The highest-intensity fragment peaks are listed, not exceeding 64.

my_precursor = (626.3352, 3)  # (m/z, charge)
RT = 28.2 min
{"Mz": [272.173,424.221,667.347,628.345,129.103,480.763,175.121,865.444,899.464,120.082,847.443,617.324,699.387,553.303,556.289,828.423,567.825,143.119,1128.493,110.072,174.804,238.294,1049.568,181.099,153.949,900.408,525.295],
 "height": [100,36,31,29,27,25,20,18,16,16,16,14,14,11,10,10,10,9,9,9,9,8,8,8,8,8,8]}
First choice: LPQDVNPTLAEAGLADPR [confident]
Modifications: none; Mass error: +7.8 ppm; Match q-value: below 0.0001
Fragment matches:
y2 272.173
b6 667.347
y6 628.345
y1 175.121
b8 865.444
y9 899.464
b8-H2O 847.443
y7 699.387
b5 553.303
y16^3+ 556.289
y8 828.423
b10 1049.568

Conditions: Recorded for this sample: material: cells; genotype: wild type; treatment: electron donor: ethanol; dose: 20 mM; medium: sulfate basal medium with cobalt and vitamin B12; time: mid-exponential phase. Proteolysis: trypsin. Fragmentation was carried out by HCD, with Orbitrap Exploris 480 as the instrument.